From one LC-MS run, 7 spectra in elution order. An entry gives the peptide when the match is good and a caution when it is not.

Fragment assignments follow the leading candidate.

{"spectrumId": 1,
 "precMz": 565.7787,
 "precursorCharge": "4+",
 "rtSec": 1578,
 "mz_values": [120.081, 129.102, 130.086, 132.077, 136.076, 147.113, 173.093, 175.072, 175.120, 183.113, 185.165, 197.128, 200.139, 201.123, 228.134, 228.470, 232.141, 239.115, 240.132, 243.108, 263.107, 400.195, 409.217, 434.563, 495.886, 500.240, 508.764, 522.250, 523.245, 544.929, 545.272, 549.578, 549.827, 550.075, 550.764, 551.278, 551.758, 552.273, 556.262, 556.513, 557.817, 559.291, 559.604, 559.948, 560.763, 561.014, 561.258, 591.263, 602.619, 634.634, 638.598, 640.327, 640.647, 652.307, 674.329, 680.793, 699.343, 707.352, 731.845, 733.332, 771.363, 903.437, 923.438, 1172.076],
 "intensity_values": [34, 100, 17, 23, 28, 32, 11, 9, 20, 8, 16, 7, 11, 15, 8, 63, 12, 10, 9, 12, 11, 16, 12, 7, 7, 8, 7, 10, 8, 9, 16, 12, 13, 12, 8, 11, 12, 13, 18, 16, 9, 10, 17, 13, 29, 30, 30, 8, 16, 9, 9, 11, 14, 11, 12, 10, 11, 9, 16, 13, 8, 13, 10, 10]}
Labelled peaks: y1 147.113, y4 552.273, y5 699.343, y7 923.438, y10^2 652.307, y14^2 903.437, y14^3 602.619, b2 243.108, y1-H2O 129.102, y1-NH3 130.086, y11-H2O^2 707.352, F immonium 120.081, Y immonium 136.076
First choice: NQVINMEKDKHSHFYNQK
P(correct): 0.90
Formula: C98H150N30O30S | Explained intensity: 31%

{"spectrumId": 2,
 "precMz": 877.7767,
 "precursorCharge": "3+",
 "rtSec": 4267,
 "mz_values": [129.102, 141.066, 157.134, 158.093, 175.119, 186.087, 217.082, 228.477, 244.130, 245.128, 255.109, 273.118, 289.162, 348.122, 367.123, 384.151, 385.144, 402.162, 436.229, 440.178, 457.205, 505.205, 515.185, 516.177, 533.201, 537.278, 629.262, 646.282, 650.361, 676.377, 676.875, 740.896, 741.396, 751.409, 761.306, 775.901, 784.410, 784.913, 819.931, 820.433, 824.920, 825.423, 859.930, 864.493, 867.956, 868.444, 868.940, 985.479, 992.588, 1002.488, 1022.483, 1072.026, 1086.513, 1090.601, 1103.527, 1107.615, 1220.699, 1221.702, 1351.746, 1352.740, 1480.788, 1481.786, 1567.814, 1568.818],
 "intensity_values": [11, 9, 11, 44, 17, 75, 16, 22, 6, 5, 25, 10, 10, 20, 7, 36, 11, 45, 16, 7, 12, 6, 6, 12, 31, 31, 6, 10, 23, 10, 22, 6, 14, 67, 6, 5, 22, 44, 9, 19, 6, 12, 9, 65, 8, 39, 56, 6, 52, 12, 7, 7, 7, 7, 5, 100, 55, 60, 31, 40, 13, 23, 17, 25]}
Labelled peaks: none
First choice: not identified
Several fragments fit a peptide of similar m/z: NASEMIDKLTLTFNR, 2+, precursor 876.95. Ions: y1 175.119, b2 186.087, b3 273.118, y2 289.162, b4 402.162, y3 436.229, b5 533.201, y4 537.278, b6 646.282, y5 650.361, y6 751.409, y7 864.493, y8 992.588, b9 1002.488, y9 1107.615, y10 1220.699, y11 1351.746, y12 1480.788, y13 1567.814

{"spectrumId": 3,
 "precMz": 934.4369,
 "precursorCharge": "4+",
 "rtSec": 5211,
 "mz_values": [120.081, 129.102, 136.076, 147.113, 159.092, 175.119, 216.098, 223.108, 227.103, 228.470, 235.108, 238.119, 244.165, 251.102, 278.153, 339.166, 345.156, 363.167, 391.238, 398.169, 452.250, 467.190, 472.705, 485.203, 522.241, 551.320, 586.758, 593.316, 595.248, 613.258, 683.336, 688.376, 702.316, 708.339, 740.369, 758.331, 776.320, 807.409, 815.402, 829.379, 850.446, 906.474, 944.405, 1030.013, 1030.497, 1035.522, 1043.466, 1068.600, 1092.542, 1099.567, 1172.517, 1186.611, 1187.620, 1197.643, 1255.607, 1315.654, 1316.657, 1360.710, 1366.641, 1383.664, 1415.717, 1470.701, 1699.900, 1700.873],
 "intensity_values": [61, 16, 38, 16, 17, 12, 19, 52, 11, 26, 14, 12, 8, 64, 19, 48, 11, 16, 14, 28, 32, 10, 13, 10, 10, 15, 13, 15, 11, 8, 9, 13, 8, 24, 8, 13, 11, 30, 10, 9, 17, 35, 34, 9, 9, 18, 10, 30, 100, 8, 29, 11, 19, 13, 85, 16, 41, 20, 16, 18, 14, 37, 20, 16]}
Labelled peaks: none
First choice: none found
Several fragments fit a peptide of similar m/z: SYFSQYGEVVDCVIMK, 2+, precursor 934.43. Ions: y1 147.113, b2 251.102, y2 278.153, y3 391.238, b3 398.169, b4 485.203, y5 593.316, b5 613.258, y6 708.339, b6 776.320, y7 807.409, y8 906.474, y9 1035.522, y10 1092.542, y11 1255.607, y12 1383.664, y13 1470.701

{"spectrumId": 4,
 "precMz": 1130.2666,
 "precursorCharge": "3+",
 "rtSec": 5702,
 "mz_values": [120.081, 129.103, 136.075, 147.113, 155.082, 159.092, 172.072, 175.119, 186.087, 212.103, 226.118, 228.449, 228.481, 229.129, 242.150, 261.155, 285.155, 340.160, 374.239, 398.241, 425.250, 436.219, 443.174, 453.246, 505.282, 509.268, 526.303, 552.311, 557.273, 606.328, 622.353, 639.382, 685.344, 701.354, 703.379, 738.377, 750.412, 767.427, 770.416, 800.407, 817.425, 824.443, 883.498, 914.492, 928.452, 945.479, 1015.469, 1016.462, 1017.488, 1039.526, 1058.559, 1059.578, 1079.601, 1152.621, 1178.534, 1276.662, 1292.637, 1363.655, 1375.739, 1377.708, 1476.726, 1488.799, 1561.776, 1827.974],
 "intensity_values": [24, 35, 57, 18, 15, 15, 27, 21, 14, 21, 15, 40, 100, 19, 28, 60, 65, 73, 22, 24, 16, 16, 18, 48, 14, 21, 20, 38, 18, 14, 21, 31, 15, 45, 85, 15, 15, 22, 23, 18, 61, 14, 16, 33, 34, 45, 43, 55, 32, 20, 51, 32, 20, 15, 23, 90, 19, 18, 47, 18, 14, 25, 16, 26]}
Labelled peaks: none
First choice: unidentified

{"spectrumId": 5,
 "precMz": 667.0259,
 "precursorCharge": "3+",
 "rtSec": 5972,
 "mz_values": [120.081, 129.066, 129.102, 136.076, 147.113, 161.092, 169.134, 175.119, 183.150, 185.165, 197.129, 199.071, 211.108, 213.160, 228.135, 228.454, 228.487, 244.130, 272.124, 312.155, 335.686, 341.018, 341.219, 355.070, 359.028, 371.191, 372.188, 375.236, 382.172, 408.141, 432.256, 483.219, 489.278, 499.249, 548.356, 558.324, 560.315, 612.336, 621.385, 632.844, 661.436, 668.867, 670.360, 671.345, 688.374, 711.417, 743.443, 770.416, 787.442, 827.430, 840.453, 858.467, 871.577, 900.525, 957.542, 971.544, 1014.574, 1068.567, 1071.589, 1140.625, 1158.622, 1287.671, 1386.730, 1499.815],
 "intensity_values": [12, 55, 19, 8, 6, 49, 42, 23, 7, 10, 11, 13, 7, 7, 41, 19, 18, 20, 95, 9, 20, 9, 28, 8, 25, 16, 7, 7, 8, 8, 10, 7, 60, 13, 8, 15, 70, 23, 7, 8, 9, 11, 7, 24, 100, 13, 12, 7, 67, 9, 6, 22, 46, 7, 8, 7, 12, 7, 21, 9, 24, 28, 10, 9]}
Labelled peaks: none
First choice: unknown

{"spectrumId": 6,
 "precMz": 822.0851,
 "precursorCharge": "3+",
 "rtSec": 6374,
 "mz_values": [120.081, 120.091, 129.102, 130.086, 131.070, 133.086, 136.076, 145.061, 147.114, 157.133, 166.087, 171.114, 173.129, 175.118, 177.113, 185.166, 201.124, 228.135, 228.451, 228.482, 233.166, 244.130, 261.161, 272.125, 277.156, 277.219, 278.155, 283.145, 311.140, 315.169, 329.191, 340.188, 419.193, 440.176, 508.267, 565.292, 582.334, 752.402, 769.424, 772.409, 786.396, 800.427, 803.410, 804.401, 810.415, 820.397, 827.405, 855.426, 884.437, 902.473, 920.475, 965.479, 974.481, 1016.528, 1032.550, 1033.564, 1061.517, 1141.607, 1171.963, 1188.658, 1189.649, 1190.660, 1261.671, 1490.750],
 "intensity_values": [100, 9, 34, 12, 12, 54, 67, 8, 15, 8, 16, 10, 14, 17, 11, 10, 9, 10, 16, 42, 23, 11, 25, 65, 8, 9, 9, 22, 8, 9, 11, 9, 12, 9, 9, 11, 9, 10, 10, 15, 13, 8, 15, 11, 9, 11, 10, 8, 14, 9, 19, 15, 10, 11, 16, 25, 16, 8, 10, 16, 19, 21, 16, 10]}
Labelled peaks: none
First choice: not identified

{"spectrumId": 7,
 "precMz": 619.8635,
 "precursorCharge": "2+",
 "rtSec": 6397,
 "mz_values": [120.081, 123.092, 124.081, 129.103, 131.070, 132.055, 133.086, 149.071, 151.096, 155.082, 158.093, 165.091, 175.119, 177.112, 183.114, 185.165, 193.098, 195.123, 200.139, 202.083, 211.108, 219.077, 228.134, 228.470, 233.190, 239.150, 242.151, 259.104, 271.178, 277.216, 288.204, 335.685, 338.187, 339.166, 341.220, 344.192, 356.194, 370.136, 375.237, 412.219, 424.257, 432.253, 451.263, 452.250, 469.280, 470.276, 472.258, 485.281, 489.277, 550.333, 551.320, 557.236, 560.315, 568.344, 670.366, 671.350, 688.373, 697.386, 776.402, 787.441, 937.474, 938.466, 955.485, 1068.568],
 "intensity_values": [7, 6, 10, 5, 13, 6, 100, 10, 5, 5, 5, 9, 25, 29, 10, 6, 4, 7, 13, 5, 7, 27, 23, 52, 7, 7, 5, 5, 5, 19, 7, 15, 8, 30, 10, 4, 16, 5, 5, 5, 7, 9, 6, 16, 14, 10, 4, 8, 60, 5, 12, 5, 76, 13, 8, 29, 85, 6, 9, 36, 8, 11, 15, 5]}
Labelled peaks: none
First choice: none found

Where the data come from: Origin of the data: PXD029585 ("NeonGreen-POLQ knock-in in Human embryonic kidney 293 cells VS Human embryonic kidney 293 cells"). Species of origin: Homo sapiens. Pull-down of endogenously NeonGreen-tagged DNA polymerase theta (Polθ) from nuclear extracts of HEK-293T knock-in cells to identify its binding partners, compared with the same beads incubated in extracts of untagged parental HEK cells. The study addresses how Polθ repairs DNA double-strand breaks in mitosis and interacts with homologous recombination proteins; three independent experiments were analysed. Conditions of this sample: strain: HEK-293T; material: nuclear extract; extract: mNeonGreen-Trap immunoprecipitation. The digestion used trypsin. For these measurements the instrument was Orbitrap Exploris 480 and fragmentation was done by HCD.